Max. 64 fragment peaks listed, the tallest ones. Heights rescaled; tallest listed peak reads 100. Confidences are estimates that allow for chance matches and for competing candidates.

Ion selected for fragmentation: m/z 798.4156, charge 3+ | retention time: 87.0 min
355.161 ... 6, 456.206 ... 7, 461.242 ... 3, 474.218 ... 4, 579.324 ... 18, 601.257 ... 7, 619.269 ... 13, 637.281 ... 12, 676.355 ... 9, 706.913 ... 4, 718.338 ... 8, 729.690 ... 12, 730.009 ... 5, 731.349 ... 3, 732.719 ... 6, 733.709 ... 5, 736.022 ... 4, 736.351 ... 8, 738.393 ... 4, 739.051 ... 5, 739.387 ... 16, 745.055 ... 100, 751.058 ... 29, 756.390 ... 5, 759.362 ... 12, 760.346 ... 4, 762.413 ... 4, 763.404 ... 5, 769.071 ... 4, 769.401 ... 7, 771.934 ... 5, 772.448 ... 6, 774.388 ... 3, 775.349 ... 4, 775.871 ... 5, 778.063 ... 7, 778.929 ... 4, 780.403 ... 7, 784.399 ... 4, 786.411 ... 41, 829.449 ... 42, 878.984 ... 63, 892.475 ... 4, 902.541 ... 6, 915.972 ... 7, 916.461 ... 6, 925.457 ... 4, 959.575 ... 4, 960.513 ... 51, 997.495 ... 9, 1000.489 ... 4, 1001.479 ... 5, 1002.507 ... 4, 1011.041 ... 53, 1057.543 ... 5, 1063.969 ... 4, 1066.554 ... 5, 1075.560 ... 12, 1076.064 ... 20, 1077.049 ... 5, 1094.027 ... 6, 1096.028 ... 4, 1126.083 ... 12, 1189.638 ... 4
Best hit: AATETYVDMIQAGIIDPTKVTR
Posterior probability: 90%
Elemental formula: C104H173N27O35S
Calculated mass: 2392.2308 Da
Precursor mass error: -2.4 ppm
Intensity explained: 47%
Cleavages seen: 7 of 21
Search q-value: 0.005
Neutral mass: 2392.225 Da
Termini: one end was not made by the enzyme
Ion assignments:
| m/z | ion |
|---|---|
| 355.161 | b4-H2O |
| 456.206 | b5-H2O |
| 474.218 | b5 |
| 619.269 | b6-H2O |
| 637.281 | b6 |
| 718.338 | b7-H2O |
| 736.351 | b7 |
| 751.058 | y20+++ |
| 771.934 | y14++ |
| 829.449 | y15++ |
| 878.984 | y16++ |
| 960.513 | y17++ |
| 1011.041 | y18++ |
| 1066.554 | y19-H2O++ |
| 1075.560 | y19++ |
| 1076.064 | y19++ 13C |
| 1126.083 | y20++ |

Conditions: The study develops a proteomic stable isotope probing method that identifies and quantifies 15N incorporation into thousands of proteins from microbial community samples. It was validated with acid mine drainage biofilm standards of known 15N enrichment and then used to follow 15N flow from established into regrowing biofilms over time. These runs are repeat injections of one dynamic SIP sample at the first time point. The sample: organism: acid mine drainage microbial community; material: biofilm; time: time point 0; setting: laboratory bioreactor, 40 °C, aerobic. Proteins were subjected to digestion with trypsin. Fragment spectra were generated by CID and measured on LTQ Orbitrap Velos.